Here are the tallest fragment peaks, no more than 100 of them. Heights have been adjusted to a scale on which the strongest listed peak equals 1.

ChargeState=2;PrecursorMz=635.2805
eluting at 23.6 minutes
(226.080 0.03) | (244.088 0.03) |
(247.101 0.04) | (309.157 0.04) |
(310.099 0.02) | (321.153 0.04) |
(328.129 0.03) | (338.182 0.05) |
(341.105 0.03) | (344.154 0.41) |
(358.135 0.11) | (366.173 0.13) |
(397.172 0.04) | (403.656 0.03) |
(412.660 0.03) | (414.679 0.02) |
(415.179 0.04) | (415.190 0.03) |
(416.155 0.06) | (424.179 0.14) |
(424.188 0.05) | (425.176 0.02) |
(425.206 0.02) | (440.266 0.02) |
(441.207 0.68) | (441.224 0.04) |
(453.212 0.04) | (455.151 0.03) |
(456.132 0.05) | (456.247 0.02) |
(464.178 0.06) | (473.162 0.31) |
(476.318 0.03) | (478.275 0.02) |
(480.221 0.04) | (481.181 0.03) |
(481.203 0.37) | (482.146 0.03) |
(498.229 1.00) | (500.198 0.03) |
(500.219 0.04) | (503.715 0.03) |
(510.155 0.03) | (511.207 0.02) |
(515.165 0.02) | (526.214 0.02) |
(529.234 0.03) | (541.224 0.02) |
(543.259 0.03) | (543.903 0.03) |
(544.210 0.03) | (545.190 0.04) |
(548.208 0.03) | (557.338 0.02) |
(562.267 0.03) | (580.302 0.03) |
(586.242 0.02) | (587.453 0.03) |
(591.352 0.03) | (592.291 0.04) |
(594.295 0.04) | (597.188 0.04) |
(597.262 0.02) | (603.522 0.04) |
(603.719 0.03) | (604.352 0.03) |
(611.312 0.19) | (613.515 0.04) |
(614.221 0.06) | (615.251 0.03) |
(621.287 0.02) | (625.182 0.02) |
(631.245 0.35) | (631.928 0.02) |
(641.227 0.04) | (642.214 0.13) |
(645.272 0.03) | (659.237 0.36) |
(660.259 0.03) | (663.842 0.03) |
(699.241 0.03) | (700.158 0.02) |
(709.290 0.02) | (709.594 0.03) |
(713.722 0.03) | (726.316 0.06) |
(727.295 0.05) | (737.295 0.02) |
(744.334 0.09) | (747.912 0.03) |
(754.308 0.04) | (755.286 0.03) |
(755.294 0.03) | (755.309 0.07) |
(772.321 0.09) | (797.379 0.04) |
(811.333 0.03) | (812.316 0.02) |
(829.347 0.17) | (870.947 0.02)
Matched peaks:
* 226.08 = b2-H2O
* 244.09 = b2
* 247.10 = y2
* 341.11 = b3-NH3
* 344.15 = y3
* 358.14 = b3
* 366.17 = GPPN internal
* 416.16 = NDW internal
* 424.18 = y4-NH3
* 441.21 = y4
* 455.15 = b4-H2O
* 456.13 = b4-NH3
* 473.16 = b4
* 481.20 = y5-NH3
* 498.23 = y5
* 529.23 = NDWI internal
* 544.21 = QNDW internal
* 594.30 = y6-NH3
* 611.31 = y6
* 631.25 = a5
* 641.23 = b5-H2O
* 642.21 = b5-NH3
* 659.24 = b5
* 754.31 = b6-H2O
* 755.29 = b6-NH3
* 772.32 = b6
* 797.38 = y7
* 811.33 = b7-H2O
* 812.32 = b7-NH3
* 829.35 = b7
Best hit: DQNDWIGPPNN - 99%
Mods: none
Molecular formula: C54H76N16O20
Calculated monoisotopic mass: 1268.5422 Da
Precursor mass error: +3.4 ppm
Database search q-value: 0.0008
Precursor neutral mass: 1268.546 Da

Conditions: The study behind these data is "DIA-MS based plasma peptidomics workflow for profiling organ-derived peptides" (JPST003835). The sample comes from Mus musculus. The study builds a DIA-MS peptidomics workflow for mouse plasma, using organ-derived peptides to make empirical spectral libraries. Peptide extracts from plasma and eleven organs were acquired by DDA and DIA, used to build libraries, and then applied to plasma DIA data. Sample preparation did not include digestion with a protease. Instrument = timsTOF HT.